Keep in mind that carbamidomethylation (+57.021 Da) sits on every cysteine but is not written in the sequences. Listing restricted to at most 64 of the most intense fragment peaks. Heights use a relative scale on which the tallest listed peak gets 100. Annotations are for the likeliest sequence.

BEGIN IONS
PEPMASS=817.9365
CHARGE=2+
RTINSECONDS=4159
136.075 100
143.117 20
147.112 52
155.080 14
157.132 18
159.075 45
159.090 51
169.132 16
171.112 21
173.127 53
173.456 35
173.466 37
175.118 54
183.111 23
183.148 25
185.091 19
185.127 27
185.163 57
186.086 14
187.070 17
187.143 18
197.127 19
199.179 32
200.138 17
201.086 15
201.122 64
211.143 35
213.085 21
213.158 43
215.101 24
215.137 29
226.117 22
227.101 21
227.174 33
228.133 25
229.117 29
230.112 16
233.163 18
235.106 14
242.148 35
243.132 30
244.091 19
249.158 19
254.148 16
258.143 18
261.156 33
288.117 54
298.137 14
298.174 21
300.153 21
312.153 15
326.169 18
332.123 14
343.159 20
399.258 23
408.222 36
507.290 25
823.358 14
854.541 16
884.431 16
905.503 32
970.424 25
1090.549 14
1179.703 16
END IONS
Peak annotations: 147.112: y1 +K; 261.156: y2 +N; 408.222: y3 +F; 507.290: y4 +V; 905.503: y8; 159.075: b2 +SA; 288.117: b3 +E
Assignment: SAEVETLGELVVFNK (99%)
Formula: C73H119N17O25
Precursor mass error: +1.3 ppm
Intensity explained: 16%
Bond coverage: 7 of 14
Observed mass: 1633.858 Da
Stretches of unproven order: S1-A2, V4-L7, G8-V11

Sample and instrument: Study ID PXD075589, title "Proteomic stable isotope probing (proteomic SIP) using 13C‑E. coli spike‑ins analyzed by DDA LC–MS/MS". Benchmarking of proteomic stable isotope probing: peptides from E. coli grown with defined 13C enrichment (2%, 5%, 50%) were spiked into mouse fecal microbiome peptides at 10:1 or 100:1 ratios, in triplicate. The aim was to assess detection and atom% quantification of labeled peptides in a complex community background. Conditions of this sample: organism: mouse gut microbiome with Escherichia coli spike-in; material: feces peptides spiked with E. coli peptides; treatment: 13C-labeled E. coli peptide spike-in; dose: 50 atom% 13C. The protease here was trypsin. Acquisition details: instrument Orbitrap Fusion, fragmentation HCD.